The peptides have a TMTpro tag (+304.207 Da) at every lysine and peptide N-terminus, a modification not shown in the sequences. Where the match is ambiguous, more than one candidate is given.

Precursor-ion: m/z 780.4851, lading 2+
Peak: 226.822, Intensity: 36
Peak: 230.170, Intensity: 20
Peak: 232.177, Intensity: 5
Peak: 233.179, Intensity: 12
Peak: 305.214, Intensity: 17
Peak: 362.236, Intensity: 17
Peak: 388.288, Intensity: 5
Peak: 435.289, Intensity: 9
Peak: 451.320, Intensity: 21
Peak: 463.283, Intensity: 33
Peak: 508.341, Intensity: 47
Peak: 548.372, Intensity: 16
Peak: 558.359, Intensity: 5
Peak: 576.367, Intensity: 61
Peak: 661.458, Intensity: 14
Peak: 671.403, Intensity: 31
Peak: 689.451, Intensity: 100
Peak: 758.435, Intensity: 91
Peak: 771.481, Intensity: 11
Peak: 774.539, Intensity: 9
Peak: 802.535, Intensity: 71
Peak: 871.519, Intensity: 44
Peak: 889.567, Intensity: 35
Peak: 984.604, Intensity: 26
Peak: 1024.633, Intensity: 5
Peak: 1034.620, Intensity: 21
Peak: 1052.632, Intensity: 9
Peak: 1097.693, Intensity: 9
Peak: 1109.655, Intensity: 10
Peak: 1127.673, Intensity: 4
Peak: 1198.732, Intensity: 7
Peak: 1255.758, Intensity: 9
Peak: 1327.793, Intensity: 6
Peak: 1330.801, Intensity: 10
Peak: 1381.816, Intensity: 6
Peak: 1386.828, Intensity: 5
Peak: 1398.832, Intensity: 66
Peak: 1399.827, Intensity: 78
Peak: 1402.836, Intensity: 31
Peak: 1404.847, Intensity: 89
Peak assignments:
- 451.320: y1
- 508.341: y2
- 671.403: y3
- 758.435: y4
- 871.519: y5
- 984.604: y6
- 1097.693: y7
- 1198.732: y8
- 362.236: b1
- 463.283: b2
- 576.367: b3
- 689.451: b4
- 802.535: b5
- 889.567: b6
- 1052.632: b7
- 1109.655: b8
- 558.359: b3-H2O
- 1034.620: b7-H2O
- 435.289: a2
- 548.372: a3
- 661.458: a4
- 774.539: a5
- 1024.633: a7
- 771.481: p-H2O²⁺
- 305.214: cleaved tag
Best candidate: GTLLISYGK
Assignment confidence: confident, 99%
Modifications: only the fixed ones
Chemical formula: C60[13C]14H124N12[15N]4O19
Calculated monoisotopic mass: 1558.9580 Da
Precursor error: -1.5 ppm
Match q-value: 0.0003
Organism: Bdellovibrio bacteriovorus
Neutral mass: 1558.956 Da
Stretches of unproven order: none

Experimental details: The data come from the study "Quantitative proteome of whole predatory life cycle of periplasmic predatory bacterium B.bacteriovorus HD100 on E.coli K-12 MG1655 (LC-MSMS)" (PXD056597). The sample was taken from Bdellovibrio bacteriovorus HD100. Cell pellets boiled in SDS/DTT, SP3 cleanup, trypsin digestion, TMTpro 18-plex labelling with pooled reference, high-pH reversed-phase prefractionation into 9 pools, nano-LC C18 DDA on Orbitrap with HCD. Conditions of this sample: strain: HD100 and K-12 MG1655; material: cell pellet; genotype: wild type; medium: Ca/HEPES buffer. The proteins had been digested by trypsin. Instrument for these spectra: Orbitrap Fusion Lumos.